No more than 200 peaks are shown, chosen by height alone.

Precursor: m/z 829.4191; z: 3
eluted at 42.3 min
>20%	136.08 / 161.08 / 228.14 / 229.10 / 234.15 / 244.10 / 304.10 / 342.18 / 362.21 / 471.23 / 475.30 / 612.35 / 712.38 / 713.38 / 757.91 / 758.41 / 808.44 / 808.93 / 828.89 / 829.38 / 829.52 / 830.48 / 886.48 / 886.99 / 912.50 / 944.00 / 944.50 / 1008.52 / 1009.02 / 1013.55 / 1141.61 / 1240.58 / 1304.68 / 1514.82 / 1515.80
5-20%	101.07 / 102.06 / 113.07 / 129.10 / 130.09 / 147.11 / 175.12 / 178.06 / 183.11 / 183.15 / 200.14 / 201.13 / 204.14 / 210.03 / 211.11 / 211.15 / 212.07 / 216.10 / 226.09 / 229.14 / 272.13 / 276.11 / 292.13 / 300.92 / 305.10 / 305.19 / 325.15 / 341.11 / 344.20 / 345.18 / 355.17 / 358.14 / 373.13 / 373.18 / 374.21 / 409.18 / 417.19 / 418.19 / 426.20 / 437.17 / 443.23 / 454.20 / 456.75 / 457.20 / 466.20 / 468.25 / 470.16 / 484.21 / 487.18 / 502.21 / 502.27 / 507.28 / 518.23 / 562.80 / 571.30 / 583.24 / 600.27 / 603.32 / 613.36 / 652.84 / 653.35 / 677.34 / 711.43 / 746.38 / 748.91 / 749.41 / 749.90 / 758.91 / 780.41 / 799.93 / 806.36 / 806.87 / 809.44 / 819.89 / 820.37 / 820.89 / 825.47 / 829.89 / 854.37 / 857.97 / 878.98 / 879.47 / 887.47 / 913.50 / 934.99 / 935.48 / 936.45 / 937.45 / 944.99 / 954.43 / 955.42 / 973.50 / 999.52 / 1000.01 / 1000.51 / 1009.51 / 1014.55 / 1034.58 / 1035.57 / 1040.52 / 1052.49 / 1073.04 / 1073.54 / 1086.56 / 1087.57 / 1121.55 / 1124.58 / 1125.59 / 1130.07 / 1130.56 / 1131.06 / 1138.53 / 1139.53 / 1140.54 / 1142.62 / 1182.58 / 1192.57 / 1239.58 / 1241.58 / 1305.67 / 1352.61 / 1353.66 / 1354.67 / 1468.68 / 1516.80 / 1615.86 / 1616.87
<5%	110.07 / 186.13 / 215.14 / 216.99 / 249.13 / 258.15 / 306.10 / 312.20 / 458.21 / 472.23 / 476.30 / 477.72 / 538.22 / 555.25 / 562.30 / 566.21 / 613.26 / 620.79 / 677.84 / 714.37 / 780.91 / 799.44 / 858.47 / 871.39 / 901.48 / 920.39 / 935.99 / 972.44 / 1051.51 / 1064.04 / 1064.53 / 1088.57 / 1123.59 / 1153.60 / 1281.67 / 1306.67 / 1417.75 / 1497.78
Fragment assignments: 147.11 y1, 234.15 y2, 362.21 y3, 475.30 y4, 612.35 y5, 711.43 y6, 825.47 y7, 912.50 y8, 456.75 y8^2+, 1013.55 y9, 507.28 y9^2+, 1141.61 y10, 1304.68 y11, 652.84 y11^2+, 1417.75 y12, 1514.82 y13, 757.91 y13^2+, 1615.86 y14, 808.44 y14^2+, 857.97 y15^2+, 886.48 y16^2+, 944.00 y17^2+, 1008.52 y18^2+, 1073.04 y19^2+, 1130.07 y20^2+, 228.14 b2, 342.18 b3, 471.23 b4, 600.27 b5, 871.39 b8, 972.44 b9, 1182.58 b11, 129.10 y1-H2O, 130.09 y1-NH3, 344.20 y3-H2O, 345.18 y3-NH3, 1123.59 y10-H2O, 1124.58 y10-NH3, 562.30 y10-H2O^2+, 562.80 y10-NH3^2+, 1497.78 y13-NH3, 748.91 y13-H2O^2+, 799.44 y14-H2O^2+, 799.93 y14-NH3^2+, 934.99 y17-H2O^2+, 999.52 y18-H2O^2+, 1064.04 y19-H2O^2+, 1121.55 y20-NH3^2+, 211.11 b2-NH3, 325.15 b3-NH3, 454.20 b4-NH3, 583.24 b5-NH3, 854.37 b8-NH3, 954.43 b9-H2O, 200.14 a2, 443.23 a4, 183.11 int VT-H2O, 183.15 int PL-CO, 201.13 int VT, 211.15 int PL, 216.10 int QS, 226.09 int NE-H2O, 229.10 int NN, 244.10 int NE, 258.15 int GVT, 272.13 int N(deam)GV, 292.13 int YQ, 312.20 int TPL, 358.14 int NNE, 373.18 int N(deam)GVT, 374.21 int PLY, 487.18 int NNEE, 502.27 int PLYQ, 603.32 int PLYQT, 101.07 imm. Q, 102.06 imm. E, 110.07 imm. H, 136.08 imm. Y, 229.14 b2 M+1, 472.23 b4 M+1, 476.30 y4 M+1, 613.36 y5 M+1, 749.41 y13-H2O^2+ M+1, 749.90 y13-H2O^2+ M+2, 758.41 y13^2+ M+1, 758.91 y13^2+ M+2, 808.93 y14^2+ M+1, 809.44 y14^2+ M+2, 858.47 y15^2+ M+1, 886.99 y16^2+ M+1, 913.50 y8 M+1, 935.48 y17-H2O^2+ M+1, 935.99 y17-H2O^2+ M+2, 944.50 y17^2+ M+1, 1009.02 y18^2+ M+1, 1009.51 y18^2+ M+2, 1014.55 y9 M+1, 1073.54 y19^2+ M+1, 1125.59 y10-NH3 M+1, 1130.56 y20^2+ M+1, 1131.06 y20^2+ M+2, 1142.62 y10 M+1, 1305.67 y11 M+1, 1306.67 y11 M+2, 1616.87 y14 M+1
Interpretation: INNEEN(deam)GVTPLYQTSNVHLQSK (confidence 99%)
Mods: deamidation on N6
Calculated mass: 2485.2085 Da
Error: +10.8 ppm
Intensity explained: 61%
Cleavages seen: 20 of 21
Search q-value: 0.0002
Order not shown by the fragments: I1-N2

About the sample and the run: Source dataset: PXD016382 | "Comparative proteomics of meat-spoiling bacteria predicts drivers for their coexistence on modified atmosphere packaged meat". Conditions of this sample: material: bacterial cells; medium: meat simulation medium; time: exponential growth phase. The proteins underwent trypsin digestion. Instrument: Q Exactive HF-X, HCD.